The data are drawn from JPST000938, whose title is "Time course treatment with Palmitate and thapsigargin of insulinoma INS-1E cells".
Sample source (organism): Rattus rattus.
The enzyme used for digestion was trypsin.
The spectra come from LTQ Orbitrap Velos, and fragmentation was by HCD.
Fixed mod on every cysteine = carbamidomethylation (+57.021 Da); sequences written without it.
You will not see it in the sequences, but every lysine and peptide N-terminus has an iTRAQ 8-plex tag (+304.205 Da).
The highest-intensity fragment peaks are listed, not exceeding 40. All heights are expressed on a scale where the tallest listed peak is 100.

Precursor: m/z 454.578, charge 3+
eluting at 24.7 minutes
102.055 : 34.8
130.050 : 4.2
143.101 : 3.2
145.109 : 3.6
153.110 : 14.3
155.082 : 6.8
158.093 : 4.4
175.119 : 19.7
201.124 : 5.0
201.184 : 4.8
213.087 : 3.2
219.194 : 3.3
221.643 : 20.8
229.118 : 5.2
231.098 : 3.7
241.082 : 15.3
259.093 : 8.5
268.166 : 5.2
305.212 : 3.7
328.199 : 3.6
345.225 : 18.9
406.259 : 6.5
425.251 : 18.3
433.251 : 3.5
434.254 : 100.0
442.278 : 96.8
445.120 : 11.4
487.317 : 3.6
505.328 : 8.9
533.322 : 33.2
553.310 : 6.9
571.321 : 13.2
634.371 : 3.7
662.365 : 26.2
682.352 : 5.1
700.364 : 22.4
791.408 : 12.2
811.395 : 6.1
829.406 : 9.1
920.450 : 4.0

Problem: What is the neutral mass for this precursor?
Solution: Mass (neutral) 1360.712 Da, computed as (m/z − 1.00728) × 3.

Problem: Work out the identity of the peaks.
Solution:
102.055 → E immonium
155.082 → int. PG
158.093 → y1-NH3
175.119 → y1
201.124 → int. VE-CO
221.643 → y4++
229.118 → int. VE
231.098 → int. EE-CO
241.082 → int. EE-H2O
259.093 → int. EE
268.166 → int. PGL
305.212 → whole tag
328.199 → y3-NH3
345.225 → y3
406.259 → a1
425.251 → y4-NH3
434.254 → b1
442.278 → y4
505.328 → a2
533.322 → b2
553.310 → y5-H2O
571.321 → y5
634.371 → a3
662.365 → b3
682.352 → y6-H2O
700.364 → y6
791.408 → b4
811.395 → y7-H2O
829.406 → y7
920.450 → b5

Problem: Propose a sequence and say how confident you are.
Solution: EVEEEPGLR
Probability correct: 99%
Also possible: none found

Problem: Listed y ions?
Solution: y1, y3, y4, y5, y6 and y7.

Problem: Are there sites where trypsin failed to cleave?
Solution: None.

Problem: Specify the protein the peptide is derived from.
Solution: Hypoxia up-regulated protein 1 (Hyou1, Q63617, Rattus norvegicus), residues 452 to 460.